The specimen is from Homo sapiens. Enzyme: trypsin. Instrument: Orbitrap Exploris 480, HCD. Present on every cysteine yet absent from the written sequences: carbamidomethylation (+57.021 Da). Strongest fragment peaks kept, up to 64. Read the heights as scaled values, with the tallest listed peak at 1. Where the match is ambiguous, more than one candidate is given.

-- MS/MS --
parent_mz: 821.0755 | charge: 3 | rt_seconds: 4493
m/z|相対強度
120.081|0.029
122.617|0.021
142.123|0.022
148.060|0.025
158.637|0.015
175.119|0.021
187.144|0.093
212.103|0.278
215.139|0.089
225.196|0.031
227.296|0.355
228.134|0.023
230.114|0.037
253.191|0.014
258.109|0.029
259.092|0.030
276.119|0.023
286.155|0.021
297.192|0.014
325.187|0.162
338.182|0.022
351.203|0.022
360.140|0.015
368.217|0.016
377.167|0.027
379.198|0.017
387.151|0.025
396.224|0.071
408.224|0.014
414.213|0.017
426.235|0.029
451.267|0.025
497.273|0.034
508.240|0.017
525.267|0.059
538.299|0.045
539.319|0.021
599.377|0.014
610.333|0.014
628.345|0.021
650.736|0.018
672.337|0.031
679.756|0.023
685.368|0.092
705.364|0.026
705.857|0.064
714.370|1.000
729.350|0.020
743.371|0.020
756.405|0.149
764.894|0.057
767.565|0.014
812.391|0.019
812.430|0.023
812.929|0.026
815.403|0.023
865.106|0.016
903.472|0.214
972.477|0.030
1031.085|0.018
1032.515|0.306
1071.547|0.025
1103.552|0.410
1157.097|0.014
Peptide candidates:
- WVQTLSEQVQEELLSSQVTQE (prob. 0.90)
Modifications: none; Formula: C106H169N27O40; Calculated monoisotopic mass: 2460.2020 Da; Explained intensity: 7%; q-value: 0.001; Species: Homo sapiens; Neutral mass: 2460.205 Da; Residues the ladder does not order: W1-V2, T4-L5, S6-Q8, Q10-V18
Fragment annotation: 972.477 = b8, 259.092 = y2-NH3, 258.109 = y2-H2O, 377.167 = y3, 1071.547 = b9, 148.060 = y1, 815.403 = precursor-NH3+++, 276.119 = y2, 628.345 = b5, 286.155 = b2, 414.213 = b3, 360.140 = y3-NH3, 610.333 = b5-H2O